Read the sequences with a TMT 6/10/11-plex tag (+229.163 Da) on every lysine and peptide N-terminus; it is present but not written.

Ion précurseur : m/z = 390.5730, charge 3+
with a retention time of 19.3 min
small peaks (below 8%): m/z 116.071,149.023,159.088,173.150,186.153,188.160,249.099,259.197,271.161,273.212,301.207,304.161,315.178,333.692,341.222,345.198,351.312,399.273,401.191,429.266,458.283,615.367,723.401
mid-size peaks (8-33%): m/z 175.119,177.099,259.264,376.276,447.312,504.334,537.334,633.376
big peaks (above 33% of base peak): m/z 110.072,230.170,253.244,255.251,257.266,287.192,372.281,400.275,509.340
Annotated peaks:
- 376.276: y1
- 447.312: y2
- 504.334: y3
- 633.376: y4
- 287.192: b1
- 400.275: b2
- 537.334: b3
- 333.692: b4++
- 723.401: b5
- 615.367: y4-H2O
- 259.197: a1
- 372.281: a2
- 509.340: a3
- 110.072: imm. H
- 230.170: intact tag
Match: GLHEGAK (confidence 0.99)
Molecular formula: C46[13C]8H90N12[15N]2O14
Monoisotopic mass: 1168.6970 Da
Intensity explained: 66%
Cleavages seen: 6 of 6
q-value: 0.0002

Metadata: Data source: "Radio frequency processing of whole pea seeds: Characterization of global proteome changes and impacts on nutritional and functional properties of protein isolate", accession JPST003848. Sample from Lathyrus oleraceus subsp. oleraceus. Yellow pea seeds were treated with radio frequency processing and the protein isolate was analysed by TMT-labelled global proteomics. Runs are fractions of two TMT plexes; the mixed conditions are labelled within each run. Experimental condition: material: seed protein isolate. Protease: trypsin. Instrument used: Q Exactive.